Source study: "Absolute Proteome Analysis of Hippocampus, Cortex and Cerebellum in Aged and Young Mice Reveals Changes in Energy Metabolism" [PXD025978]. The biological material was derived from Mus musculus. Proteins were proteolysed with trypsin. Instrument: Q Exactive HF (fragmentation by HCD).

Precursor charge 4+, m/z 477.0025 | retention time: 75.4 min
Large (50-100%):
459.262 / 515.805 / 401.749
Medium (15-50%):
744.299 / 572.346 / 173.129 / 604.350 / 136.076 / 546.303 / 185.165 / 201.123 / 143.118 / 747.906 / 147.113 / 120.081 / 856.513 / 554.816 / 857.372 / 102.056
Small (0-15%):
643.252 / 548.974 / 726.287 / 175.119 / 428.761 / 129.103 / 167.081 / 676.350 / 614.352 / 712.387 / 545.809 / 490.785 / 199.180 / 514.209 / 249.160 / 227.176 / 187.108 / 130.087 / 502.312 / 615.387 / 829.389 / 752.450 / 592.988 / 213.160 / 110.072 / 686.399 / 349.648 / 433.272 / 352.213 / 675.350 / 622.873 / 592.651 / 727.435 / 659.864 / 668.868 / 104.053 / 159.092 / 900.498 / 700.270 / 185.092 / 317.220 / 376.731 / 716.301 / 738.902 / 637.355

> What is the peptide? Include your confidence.
EMDRETLIDVARTSLR
Certainty: very high

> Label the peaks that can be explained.
a1 102.056
imm. M 104.053
int(SL-CO) 173.129
y1 175.119
int(LI-CO) 199.180
int(SL) 201.123
int(LI) 227.176
y6++ 352.213
y7++ 401.749
y8++ 459.262
b4-H2O 514.209
y9++ 515.805
y14+++ 548.974
y10++ 572.346
y15+++ 592.651
y15+++ isotope 592.988
y11-NH3++ 614.352
y11++ 622.873
b5-H2O 643.252
y6-NH3 686.399
b6-H2O 744.299
y8-NH3 900.498

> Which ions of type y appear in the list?
y1, y6, y7, y8, y9, y10, y11, y14 and y15.